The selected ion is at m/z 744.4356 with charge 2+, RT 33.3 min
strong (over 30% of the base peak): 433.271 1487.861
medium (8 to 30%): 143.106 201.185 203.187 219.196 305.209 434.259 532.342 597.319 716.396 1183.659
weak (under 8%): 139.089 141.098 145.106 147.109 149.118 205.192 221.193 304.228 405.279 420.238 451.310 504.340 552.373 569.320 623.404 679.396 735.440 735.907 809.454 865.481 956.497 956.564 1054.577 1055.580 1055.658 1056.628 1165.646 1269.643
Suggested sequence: (+304.21)-QVFGEATK(+304.21) 0.99
Elemental formula: C53[13C]14H110N16[15N]2O19; Theoretical neutral mass: 1486.8605 Da; Matched intensity: 47%; Bond coverage: 6 of 7; From protein: Cathepsin D (CTSD, P07339); Organism: Homo sapiens; Observed mass: 1486.857 Da; Stretches of unproven order: G4-E5
Identified fragments:
451.310,y1
552.373,y2
623.404,y3
809.454,y5
433.271,b1
532.342,b2
679.396,b3
865.481,b5
405.279,a1
504.340,a2
735.440,precursor-H2O++
1487.861,precursor

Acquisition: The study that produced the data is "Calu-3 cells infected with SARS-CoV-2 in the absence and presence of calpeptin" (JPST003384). organism=Homo sapiens. Sample conditions: strain: Calu-3; material: cells. Peptides were produced with trypsin as the protease. MS used: TripleTOF 5600.